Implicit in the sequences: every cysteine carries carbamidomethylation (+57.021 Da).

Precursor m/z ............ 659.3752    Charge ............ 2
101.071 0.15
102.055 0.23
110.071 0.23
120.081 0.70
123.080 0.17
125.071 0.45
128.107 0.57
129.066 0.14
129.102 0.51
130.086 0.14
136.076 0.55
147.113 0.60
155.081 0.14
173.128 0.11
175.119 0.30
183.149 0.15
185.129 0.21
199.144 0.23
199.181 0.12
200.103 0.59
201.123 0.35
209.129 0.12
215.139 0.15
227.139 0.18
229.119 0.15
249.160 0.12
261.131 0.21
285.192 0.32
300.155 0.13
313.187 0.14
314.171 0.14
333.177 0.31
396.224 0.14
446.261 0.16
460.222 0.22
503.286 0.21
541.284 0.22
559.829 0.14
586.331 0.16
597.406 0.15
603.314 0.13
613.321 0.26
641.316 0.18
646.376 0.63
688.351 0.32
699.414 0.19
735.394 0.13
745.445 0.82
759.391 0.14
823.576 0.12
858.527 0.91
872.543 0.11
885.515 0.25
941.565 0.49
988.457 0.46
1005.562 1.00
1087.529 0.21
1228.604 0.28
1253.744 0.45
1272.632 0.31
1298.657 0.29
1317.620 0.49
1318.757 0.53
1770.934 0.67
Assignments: 101.07: a(2); 129.07: b(2); 129.10: y(1)-H2O; 130.09: y(1)-NH3; 147.11: y(1); 200.10: b(3); 285.19: a(4); 300.16: internal LAD; 313.19: b(4); 333.18: y(3); 396.22: b(5)-CH4SO; 446.26: y(4); 460.22: b(5); 503.29: y(9)^2+; 559.83: y(10)^2+; 646.38: y(6); 745.45: y(7); 858.53: y(8); 941.57: y(9)-CH4SO; 1005.56: y(9)
Possible peptides:
1) AGALM(ox)IVSLLADK | confident, 99%
Molecular formula: C58H104N14O18S
Theoretical neutral mass: 1316.7374 Da
Bonds covered: 9 of 12
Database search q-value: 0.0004
Neutral mass: 1316.736 Da

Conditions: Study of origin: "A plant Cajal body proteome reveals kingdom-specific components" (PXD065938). Species of origin: Nicotiana benthamiana. Sample conditions: material: leaf nuclear fractions and isolated Cajal bodies; extract: fluorescence-activated sorted nuclei and particles, crosslink reversed; method: label-free, Orbitrap Exploris 480, top20 HCD; pooled peak list. Digest: trypsin. Fragment peaks have been charge-reduced to 1+ wherever their charge could be determined.